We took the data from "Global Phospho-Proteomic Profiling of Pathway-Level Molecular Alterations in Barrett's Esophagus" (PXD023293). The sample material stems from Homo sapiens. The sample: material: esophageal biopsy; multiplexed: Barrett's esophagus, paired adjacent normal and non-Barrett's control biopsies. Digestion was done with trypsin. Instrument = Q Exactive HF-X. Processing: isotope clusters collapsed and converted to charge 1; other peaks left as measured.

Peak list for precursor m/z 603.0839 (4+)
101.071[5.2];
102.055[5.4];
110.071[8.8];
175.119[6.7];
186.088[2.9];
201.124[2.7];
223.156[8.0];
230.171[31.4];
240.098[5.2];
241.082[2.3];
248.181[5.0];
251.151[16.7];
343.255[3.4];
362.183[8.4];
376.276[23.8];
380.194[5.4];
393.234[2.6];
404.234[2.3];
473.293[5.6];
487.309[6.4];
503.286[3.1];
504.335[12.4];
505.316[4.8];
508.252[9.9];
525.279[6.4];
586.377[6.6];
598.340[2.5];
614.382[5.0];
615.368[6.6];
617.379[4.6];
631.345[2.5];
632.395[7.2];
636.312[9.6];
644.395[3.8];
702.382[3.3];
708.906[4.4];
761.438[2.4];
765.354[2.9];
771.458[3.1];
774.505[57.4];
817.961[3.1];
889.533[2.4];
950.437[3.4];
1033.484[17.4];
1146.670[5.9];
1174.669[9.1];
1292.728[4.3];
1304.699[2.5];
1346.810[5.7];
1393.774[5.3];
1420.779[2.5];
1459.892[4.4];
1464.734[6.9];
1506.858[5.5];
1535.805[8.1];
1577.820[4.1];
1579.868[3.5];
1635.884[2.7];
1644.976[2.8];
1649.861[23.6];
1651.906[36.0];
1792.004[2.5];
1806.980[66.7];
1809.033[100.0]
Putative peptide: HLEQQEGQLK(tmt)DLEQQK(tmt) - 0.99
Mods: a TMT 6/10/11-plex tag on K10 and a TMT 6/10/11-plex tag on K16; Monoisotopic mass: 2408.3065 Da; Mass error: -0.0 ppm; Share of listed intensity explained: 32%; Bond coverage: 13 of 15; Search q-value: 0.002; Source protein: Involucrin (IVL, P07476); Position in protein: 522-537; Taxon: Homo sapiens; Measured neutral mass: 2408.306 Da; Order not fixed by the main ion series: H1-L2, G7-Q8
Fragment annotation:
101.071[5.2] immonium Q;
102.055[5.4] immonium E;
110.071[8.8] immonium H;
175.119[6.7] ?;
186.088[2.9] ?;
201.124[2.7] ?;
223.156[8.0] a2;
230.171[31.4] tag ion;
240.098[5.2] ?;
241.082[2.3] ?;
248.181[5.0] ?;
251.151[16.7] b2;
343.255[3.4] ?;
362.183[8.4] b3-H2O;
376.276[23.8] y1;
380.194[5.4] b3;
393.234[2.6] ?;
404.234[2.3] ?;
473.293[5.6] ?;
487.309[6.4] ?;
503.286[3.1] ?;
504.335[12.4] y2;
505.316[4.8] ?;
508.252[9.9] b4;
525.279[6.4] ?;
586.377[6.6] LK(tmt)D internal;
598.340[2.5] ?;
614.382[5.0] y3-H2O;
615.368[6.6] y3-NH3;
617.379[4.6] ?;
631.345[2.5] ?;
632.395[7.2] y3;
636.312[9.6] b5;
644.395[3.8] ?;
702.382[3.3] b10-NH3^2+;
708.906[4.4] ?;
761.438[2.4] y4;
765.354[2.9] b6;
771.458[3.1] ?;
774.505[57.4] ?;
817.961[3.1] ?;
889.533[2.4] ?;
950.437[3.4] b8;
1033.484[17.4] ?;
1146.670[5.9] ?;
1174.669[9.1] ?;
1292.728[4.3] ?;
1304.699[2.5] ?;
1346.810[5.7] y7;
1393.774[5.3] ?;
1420.779[2.5] b10;
1459.892[4.4] y8;
1464.734[6.9] ?;
1506.858[5.5] ?;
1535.805[8.1] b11;
1577.820[4.1] ?;
1579.868[3.5] ?;
1635.884[2.7] ?;
1644.976[2.8] y10;
1649.861[23.6] ?;
1651.906[36.0] ?;
1792.004[2.5] ?;
1806.980[66.7] ?;
1809.033[100.0] ?